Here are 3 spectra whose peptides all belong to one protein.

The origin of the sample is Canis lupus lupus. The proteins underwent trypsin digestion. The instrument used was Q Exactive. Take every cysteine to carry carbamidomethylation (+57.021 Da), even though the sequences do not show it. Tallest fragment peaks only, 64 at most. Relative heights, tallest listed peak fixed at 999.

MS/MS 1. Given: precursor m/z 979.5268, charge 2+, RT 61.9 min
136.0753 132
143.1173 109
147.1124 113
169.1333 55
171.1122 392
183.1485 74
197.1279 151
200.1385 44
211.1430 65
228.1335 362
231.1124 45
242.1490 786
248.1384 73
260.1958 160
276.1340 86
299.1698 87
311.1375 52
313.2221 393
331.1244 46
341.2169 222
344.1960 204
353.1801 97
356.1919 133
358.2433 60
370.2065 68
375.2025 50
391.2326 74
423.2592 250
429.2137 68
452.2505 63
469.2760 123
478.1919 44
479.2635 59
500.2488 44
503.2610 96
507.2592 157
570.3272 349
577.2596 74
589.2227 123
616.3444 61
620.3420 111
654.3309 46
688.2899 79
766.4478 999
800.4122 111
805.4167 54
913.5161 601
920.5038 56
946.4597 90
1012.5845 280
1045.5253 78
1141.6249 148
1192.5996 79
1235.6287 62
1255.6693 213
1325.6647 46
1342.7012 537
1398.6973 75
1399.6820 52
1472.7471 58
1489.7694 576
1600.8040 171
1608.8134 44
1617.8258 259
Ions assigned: 136.0753: Imm-Y, 143.1173: a2, 147.1124: y1, 169.1333: internal PV-CO, 171.1122: b2, 197.1279: internal PV, 200.1385: internal VQ-CO, 228.1335: internal VQ, 242.1490: b3, 248.1384: internal QF-CO, 260.1958: y2, 276.1340: internal QF, 299.1698: internal AVQ, 311.1375: internal FY, 313.2221: a4, 331.1244: internal SNE, 341.2169: b4, 344.1960: internal VFP, 356.1919: internal GAVQ, 375.2025: internal VQF, 423.2592: y3, 452.2505: b5-NH3, 469.2760: b5, 478.1919: internal FSNE, 507.2592: internal PVFY, 570.3272: y4, 616.3444: b6, 620.3420: internal PVFYL, 766.4478: y6, 800.4122: y13-H2O++, 913.5161: y7, 946.4597: b9, 1012.5845: y8, 1045.5253: b10, 1141.6249: y9, 1192.5996: b11, 1255.6693: y10, 1325.6647: y11-NH3, 1342.7012: y11, 1472.7471: y12-NH3, 1489.7694: y12, 1600.8040: y13-NH3, 1617.8258: y13
Candidate peptides:
1. IGAVQFSNEVFPVFYLK, almost certain

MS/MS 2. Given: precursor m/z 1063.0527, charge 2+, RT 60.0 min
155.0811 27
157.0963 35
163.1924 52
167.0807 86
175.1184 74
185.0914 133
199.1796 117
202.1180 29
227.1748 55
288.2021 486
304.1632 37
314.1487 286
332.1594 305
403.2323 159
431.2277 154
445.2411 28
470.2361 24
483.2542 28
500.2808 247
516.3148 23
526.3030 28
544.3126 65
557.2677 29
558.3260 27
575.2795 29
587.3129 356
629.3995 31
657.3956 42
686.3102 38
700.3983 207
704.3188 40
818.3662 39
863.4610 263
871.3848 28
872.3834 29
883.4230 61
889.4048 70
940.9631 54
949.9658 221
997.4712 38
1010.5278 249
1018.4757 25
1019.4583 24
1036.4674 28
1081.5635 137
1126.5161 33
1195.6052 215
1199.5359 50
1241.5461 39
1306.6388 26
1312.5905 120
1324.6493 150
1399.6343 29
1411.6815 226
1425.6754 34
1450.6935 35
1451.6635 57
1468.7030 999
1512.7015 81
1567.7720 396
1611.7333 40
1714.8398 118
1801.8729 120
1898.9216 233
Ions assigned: 157.0963: internal VG, 167.0807: internal PS-H2O, 175.1184: y1, 185.0914: internal PS, 199.1796: a2, 227.1748: b2, 288.2021: y2, 304.1632: internal FVG, 314.1487: internal PSF-H2O, 332.1594: internal PSF, 403.2323: y3, 431.2277: internal PSFV, 445.2411: internal LPSF, 483.2542: y4-NH3, 500.2808: y4, 558.3260: b5, 575.2795: internal PSFVGS, 587.3129: y5, 629.3995: a6, 657.3956: b6, 700.3983: y6, 863.4610: y7, 940.9631: y17-H2O++, 949.9658: y17++, 1010.5278: y8, 1081.5635: y9, 1195.6052: y10, 1306.6388: y11-H2O, 1324.6493: y11, 1411.6815: y12, 1450.6935: y13-H2O, 1451.6635: y13-NH3, 1468.7030: y13, 1567.7720: y14, 1714.8398: y15, 1801.8729: y16, 1898.9216: y17
Candidate peptides:
1. LLPSFVGSENAFYLSPDIR, almost certain

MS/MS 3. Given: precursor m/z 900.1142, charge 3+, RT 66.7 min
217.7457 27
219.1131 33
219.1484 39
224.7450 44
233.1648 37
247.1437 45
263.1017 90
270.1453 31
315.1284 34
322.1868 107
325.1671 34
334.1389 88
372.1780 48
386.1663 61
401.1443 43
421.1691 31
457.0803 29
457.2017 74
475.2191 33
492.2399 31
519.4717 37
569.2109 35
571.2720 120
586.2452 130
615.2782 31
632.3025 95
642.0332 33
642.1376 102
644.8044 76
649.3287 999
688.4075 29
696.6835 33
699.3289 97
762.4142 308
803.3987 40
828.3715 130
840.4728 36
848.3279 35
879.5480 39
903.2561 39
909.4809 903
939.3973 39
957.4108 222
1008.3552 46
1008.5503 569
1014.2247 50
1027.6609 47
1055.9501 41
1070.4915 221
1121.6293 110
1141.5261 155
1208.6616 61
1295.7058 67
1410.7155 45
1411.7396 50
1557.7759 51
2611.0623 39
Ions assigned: 219.1131: internal AF, 219.1484: internal VF-CO, 247.1437: internal VF, 263.1017: internal FD, 315.1284: internal ADQ, 322.1868: y2, 325.1671: y5++, 334.1389: internal AFD, 372.1780: internal ELE, 386.1663: b4, 421.1691: internal AFDS, 457.2017: b5, 475.2191: internal PTEF, 569.2109: b6-NH3, 586.2452: b6, 632.3025: y5-NH3, 649.3287: y5, 699.3289: b7, 762.4142: y6, 828.3715: b8, 909.4809: y7, 939.3973: b9-H2O, 957.4108: b9, 1008.5503: y8, 1070.4915: b10, 1121.6293: y9, 1141.5261: b11, 1208.6616: y10, 1295.7058: y11, 1410.7155: y12, 1557.7759: y13
Candidate peptides:
1. AADQAELEEIAFDSSLVFIPTEFR, almost certain

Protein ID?
Collagen alpha-3(VI) chain (COL6A3, A0A8I3Q026).